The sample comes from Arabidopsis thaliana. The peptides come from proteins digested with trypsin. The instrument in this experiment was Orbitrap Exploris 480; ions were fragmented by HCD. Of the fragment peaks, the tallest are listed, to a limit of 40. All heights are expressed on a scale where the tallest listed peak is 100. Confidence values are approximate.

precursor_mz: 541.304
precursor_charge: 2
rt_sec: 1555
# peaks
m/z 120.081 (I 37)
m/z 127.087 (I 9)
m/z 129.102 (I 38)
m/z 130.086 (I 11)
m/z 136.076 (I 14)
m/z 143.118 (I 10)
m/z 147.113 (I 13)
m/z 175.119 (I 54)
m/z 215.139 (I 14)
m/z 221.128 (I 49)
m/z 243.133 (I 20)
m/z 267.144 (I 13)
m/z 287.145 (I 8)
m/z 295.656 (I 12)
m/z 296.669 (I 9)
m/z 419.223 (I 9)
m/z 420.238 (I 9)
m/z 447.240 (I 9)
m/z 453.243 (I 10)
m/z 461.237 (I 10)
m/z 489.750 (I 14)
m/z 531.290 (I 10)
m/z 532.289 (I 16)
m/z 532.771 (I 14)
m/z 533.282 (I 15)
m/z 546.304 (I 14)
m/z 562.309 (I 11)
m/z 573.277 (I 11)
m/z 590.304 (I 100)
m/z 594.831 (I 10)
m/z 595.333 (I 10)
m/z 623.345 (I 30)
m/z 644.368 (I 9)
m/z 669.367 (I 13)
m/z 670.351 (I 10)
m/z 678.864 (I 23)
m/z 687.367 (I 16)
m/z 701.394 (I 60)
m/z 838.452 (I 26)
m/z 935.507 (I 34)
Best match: LEAVHIASNK, 0.75 / another sequence or form, 0.25
Neutral mass: 1080.593 Da
Labelled peaks: {"129.102": "y1-H2O", "130.086": "y1-NH3", "147.113": "y1", "215.139": "a2", "243.133": "b2", "419.223": "y4", "420.238": "y8++", "532.289": "parent-H2O++", "669.367": "y6"}